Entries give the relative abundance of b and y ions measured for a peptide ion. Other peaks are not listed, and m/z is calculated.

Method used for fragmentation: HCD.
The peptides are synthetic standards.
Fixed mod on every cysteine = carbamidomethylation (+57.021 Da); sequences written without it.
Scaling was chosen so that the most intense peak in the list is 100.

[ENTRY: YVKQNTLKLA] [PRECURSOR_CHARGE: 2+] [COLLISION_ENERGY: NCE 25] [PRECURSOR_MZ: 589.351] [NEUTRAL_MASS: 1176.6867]
203.139 = 22 (y2)
263.139 = 27 (b2)
331.234 = 20 (y3)
458.285 = 54 (y8^2+)
488.285 = 28 (b8^2+)
507.819 = 6 (y9^2+)
519.293 = 5 (b4)
544.827 = 100 (b9^2+)
659.409 = 7 (y6)
787.467 = 17 (y7)
847.467 = 35 (b7)
915.562 = 34 (y8)
975.562 = 23 (b8)
1014.631 = 5 (y9)
END

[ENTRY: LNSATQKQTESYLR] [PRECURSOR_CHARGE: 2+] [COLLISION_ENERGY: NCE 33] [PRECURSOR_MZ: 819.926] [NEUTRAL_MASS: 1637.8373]
175.119 = 30 (y1)
228.134 = 37 (b2)
288.203 = 9 (y2)
315.166 = 26 (b3)
386.203 = 7 (b4)
451.266 = 7 (y3)
487.251 = 8 (b5)
512.775 = 6 (y8^2+)
538.298 = 41 (y4)
576.804 = 4 (y9^2+)
615.310 = 5 (b6)
627.328 = 21 (y10^2+)
662.846 = 13 (y11^2+)
667.341 = 19 (y5)
706.362 = 47 (y12^2+)
743.405 = 6 (b7)
763.384 = 38 (y13^2+)
768.389 = 63 (y6)
871.463 = 8 (b8)
896.447 = 100 (y7)
972.511 = 3 (b9)
1024.542 = 75 (y8)
1152.601 = 44 (y9)
1253.648 = 46 (y10)
1324.686 = 11 (y11)
1411.718 = 17 (y12)
END

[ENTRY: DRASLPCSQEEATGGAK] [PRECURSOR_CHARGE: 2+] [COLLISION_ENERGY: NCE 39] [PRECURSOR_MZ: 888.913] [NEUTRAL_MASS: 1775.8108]
147.113 = 56 (y1)
218.150 = 35 (y2)
272.135 = 13 (b2)
275.171 = 36 (y3)
332.193 = 67 (y4)
343.172 = 7 (b3)
430.204 = 23 (b4)
433.241 = 45 (y5)
444.206 = 3 (b8^2+)
504.278 = 25 (y6)
543.289 = 100 (b5)
572.756 = 8 (b10^2+)
617.772 = 3 (y12^2+)
633.320 = 12 (y7)
637.278 = 3 (b11^2+)
640.341 = 5 (b6)
672.796 = 1 (b12^2+)
762.363 = 7 (y8)
780.341 = 1 (b15^2+)
800.372 = 24 (b7)
831.399 = 7 (y16^2+)
887.404 = 17 (b8)
977.453 = 5 (y10)
1015.463 = 17 (b9)
1137.484 = 4 (y11)
1144.505 = 17 (b10)
1234.537 = 10 (y12)
1273.548 = 17 (b11)
1344.585 = 4 (b12)
END

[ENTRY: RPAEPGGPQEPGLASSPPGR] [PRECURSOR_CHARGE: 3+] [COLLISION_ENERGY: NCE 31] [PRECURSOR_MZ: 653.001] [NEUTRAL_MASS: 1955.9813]
175.119 = 6 (y1)
213.627 = 5 (y4^2+)
232.140 = 2 (y2)
254.161 = 4 (b2)
325.198 = 3 (b3)
329.193 = 6 (y3)
333.172 = 2 (b7^2+)
381.698 = 4 (b8^2+)
426.246 = 49 (y4)
445.728 = 16 (b9^2+)
454.241 = 45 (b4)
469.756 = 54 (y10^2+)
510.249 = 28 (b10^2+)
513.278 = 31 (y5)
551.294 = 2 (b5)
558.775 = 3 (b11^2+)
587.286 = 15 (b12^2+)
600.310 = 68 (y6)
608.315 = 13 (b6)
643.828 = 12 (b13^2+)
646.833 = 2 (y13^2+)
665.337 = 66 (b7)
671.347 = 75 (y7)
679.347 = 6 (b14^2+)
722.863 = 2 (b15^2+)
752.381 = 3 (y16^2+)
762.389 = 3 (b8)
766.379 = 2 (b16^2+)
784.431 = 17 (y8)
841.453 = 26 (y9)
863.431 = 3 (b18^2+)
890.448 = 23 (b9)
938.505 = 100 (y10)
1019.490 = 85 (b10)
1067.548 = 8 (y11)
1173.565 = 9 (b12)
1286.649 = 2 (b13)
END

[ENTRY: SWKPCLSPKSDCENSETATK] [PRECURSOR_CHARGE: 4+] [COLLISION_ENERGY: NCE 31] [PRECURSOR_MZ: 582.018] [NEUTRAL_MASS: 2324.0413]
147.113 = 40 (y1)
248.160 = 42 (y2)
274.119 = 65 (b2)
318.664 = 4 (y6^2+)
319.198 = 24 (y3)
330.152 = 10 (b5^2+)
386.694 = 12 (b6^2+)
420.245 = 67 (y4)
430.210 = 17 (b7^2+)
440.206 = 5 (y8^2+)
499.266 = 9 (b4)
549.288 = 48 (y5)
586.300 = 27 (b10^2+)
592.927 = 3 (b15^3+)
636.320 = 100 (y6)
641.952 = 8 (y17^3+)
643.814 = 29 (b11^2+)
659.297 = 21 (b5)
684.651 = 29 (y18^3+)
723.829 = 18 (b12^2+)
733.825 = 29 (y13^2+)
750.363 = 54 (y7)
772.381 = 22 (b6)
777.341 = 12 (y14^2+)
788.350 = 23 (b13^2+)
845.372 = 7 (b14^2+)
859.413 = 20 (b7)
879.405 = 7 (y8)
1241.495 = 7 (y11)
END

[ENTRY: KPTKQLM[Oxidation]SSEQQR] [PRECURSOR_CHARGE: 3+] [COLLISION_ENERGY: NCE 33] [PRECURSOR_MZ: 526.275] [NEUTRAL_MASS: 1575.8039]
175.119 = 10 (y1)
226.155 = 5 (b2)
303.178 = 4 (y2)
327.203 = 8 (b3)
348.724 = 1 (b6^2+)
422.241 = 2 (b7^2+)
431.236 = 11 (y3)
441.193 = 2 (y7^2+)
509.273 = 1 (b9^2+)
560.279 = 11 (y4)
583.356 = 2 (b5)
625.812 = 17 (y10^2+)
647.311 = 16 (y5)
676.335 = 19 (y11^2+)
696.440 = 2 (b6)
724.862 = 100 (y12^2+)
734.343 = 34 (y6)
881.378 = 8 (y7)
994.462 = 6 (y8)
1122.521 = 5 (y9)
END

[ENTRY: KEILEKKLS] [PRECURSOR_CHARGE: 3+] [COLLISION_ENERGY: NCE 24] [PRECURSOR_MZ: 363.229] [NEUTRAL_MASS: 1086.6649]
106.050 = 48 (y1)
238.166 = 22 (y4^2+)
258.145 = 8 (b2)
347.229 = 22 (y3)
371.229 = 30 (b3)
415.771 = 15 (y7^2+)
435.276 = 16 (b7^2+)
475.324 = 29 (y4)
480.292 = 100 (y8^2+)
484.313 = 25 (b4)
491.818 = 26 (b8^2+)
604.366 = 19 (y5)
717.451 = 13 (y6)
END

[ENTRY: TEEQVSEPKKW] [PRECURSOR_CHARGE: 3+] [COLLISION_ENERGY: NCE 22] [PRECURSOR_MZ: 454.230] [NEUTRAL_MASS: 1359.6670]
205.097 = 2 (y1)
231.098 = 30 (b2)
279.674 = 5 (y4^2+)
333.192 = 1 (y2)
360.140 = 2 (b3)
387.711 = 6 (y6^2+)
437.245 = 6 (y7^2+)
488.199 = 2 (b4)
501.274 = 9 (y8^2+)
558.340 = 7 (y4)
565.796 = 100 (y9^2+)
587.267 = 2 (b5)
630.317 = 30 (y10^2+)
687.382 = 2 (y5)
774.414 = 6 (y6)
873.483 = 3 (y7)
END

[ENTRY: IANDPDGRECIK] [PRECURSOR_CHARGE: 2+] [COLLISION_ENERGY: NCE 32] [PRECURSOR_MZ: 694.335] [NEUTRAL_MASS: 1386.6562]
147.113 = 23 (y1)
185.128 = 30 (b2)
260.197 = 7 (y2)
299.171 = 9 (b3)
381.700 = 14 (y6^2+)
414.198 = 24 (b4)
420.228 = 5 (y3)
487.740 = 87 (y8^2+)
545.253 = 10 (y9^2+)
564.741 = 7 (b10^2+)
602.275 = 31 (y10^2+)
637.793 = 39 (y11^2+)
762.393 = 23 (y6)
877.420 = 8 (y7)
968.443 = 4 (b9)
974.472 = 100 (y8)
1089.499 = 11 (y9)
1128.474 = 11 (b10)
1203.542 = 11 (y10)
1241.558 = 6 (b11)
1274.579 = 6 (y11)
END